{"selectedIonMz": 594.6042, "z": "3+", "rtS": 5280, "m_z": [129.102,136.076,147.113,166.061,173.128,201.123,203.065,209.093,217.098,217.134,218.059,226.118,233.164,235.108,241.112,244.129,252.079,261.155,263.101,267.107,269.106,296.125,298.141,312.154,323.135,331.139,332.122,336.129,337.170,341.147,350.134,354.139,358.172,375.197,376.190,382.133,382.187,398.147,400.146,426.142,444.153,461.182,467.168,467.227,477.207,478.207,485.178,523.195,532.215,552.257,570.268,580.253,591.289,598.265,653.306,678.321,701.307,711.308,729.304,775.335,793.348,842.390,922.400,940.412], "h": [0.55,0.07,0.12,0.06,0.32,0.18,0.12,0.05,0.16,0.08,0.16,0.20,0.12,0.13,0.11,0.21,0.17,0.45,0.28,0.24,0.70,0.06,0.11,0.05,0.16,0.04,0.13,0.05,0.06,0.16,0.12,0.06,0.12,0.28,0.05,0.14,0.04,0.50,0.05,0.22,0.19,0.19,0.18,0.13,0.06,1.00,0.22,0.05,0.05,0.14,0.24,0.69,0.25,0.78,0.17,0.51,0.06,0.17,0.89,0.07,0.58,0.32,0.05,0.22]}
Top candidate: MHESLMLFDSICNNK
Posterior probability: 0.99
PTMs: none; Theoretical neutral mass: 1780.7946 Da; Mass error: -2.2 ppm; Share of listed intensity explained: 81%; Precursor neutral mass: 1780.791 Da
Fragment annotation: 129.10 [y1-H2O], 147.11 [y1], 173.13 [int SL-CO], 201.12 [int SL], 203.07 [int DS], 217.10 [int IC], 218.06 [int CN], 235.11 [int FD-CO], 241.11 [a2], 244.13 [y2-NH3], 261.16 [y2], 263.10 [int FD], 267.11 [int HE], 269.11 [b2], 331.14 [int ICN], 332.12 [int FDS-H2O], 336.13 [int HES-H2O], 350.13 [int FDS], 354.14 [int HES], 358.17 [y3-NH3], 375.20 [y3], 398.15 [b3], 461.18 [y4-NH3], 467.17 [b4-H2O], 467.23 [int HESL], 478.21 [y4], 485.18 [b4], 570.27 [a5], 580.25 [b5-H2O], 591.29 [y5], 598.27 [b5], 678.32 [y6], 701.31 [a6], 729.30 [b6], 775.34 [y7-H2O], 793.35 [y7], 842.39 [b7], 922.40 [y8-H2O], 940.41 [y8]

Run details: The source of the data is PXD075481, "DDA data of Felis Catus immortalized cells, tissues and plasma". Sample species: Felis catus. Sample conditions: material: brain tissue; health: healthy. Cleaved with trypsin. The peptide ions were fragmented by HCD; the mass spectrometer was Q Exactive HF.